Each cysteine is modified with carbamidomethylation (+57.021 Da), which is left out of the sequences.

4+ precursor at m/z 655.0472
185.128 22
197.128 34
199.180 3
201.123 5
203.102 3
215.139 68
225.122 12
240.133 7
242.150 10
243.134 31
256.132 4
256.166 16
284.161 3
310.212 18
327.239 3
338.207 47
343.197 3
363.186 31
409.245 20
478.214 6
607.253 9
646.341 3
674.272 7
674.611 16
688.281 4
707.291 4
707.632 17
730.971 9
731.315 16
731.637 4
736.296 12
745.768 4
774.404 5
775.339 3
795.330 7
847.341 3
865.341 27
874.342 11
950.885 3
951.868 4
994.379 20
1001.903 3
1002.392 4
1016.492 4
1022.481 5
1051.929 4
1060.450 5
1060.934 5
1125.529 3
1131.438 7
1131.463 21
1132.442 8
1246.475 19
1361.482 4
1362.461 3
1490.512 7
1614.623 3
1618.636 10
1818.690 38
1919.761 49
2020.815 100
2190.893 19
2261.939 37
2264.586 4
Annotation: 363.186: y3, 478.214: y4, 607.253: y5, 736.296: y6, 865.341: y7, 994.379: y8, 1131.438: y9, 1246.475: y10, 1361.482: y11, 1490.512: y12, 745.768: y12++, 1618.636: y13, 874.342: y14++, 1818.690: y15, 1919.761: y16, 2020.815: y17, 674.272: y17+++, 1060.450: y18++, 707.291: y18+++, 2190.893: y19, 730.971: y19+++, 2261.939: y20, 1131.463: y20++, 243.134: b2, 847.341: y7-H2O, 951.868: y16-NH3++, 1001.903: y17-H2O++, 1002.392: y17-NH3++, 1051.929: y18-NH3++, 225.122: b2-H2O, 338.207: b3-H2O, 409.245: b4-H2O, 215.139: a2, 185.128: internal-IA, 201.123: internal-VT, 203.102: internal-TT, 242.150: internal-AAV, 256.166: internal-IAA, 343.197: internal-AAVT, 1132.442: y9 M+1
Best hit: ELIAAVTTAEKEDDHEEEEDSEK (very high, 99%)
Modified residues: none; Precursor error: +1.3 ppm; Intensity explained: 80%; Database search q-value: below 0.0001; From protein: RWD domain-containing protein (SMACR_06585, A0A8S8ZZ48); Taxon: Sordaria macrospora; Precursor neutral mass: 2616.160 Da; Residues the ladder does not order: E1-L2, S21-K23

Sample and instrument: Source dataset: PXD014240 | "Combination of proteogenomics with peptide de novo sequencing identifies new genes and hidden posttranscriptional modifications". Material from Sordaria macrospora was analysed. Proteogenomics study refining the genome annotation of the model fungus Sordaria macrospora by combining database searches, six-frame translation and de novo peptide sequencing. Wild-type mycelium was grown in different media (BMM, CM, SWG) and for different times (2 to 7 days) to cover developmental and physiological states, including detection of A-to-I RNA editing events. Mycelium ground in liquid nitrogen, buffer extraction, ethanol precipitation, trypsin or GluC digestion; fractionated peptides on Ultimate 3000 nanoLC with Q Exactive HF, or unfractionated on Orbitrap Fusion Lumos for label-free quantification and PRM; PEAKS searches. Enzyme: trypsin.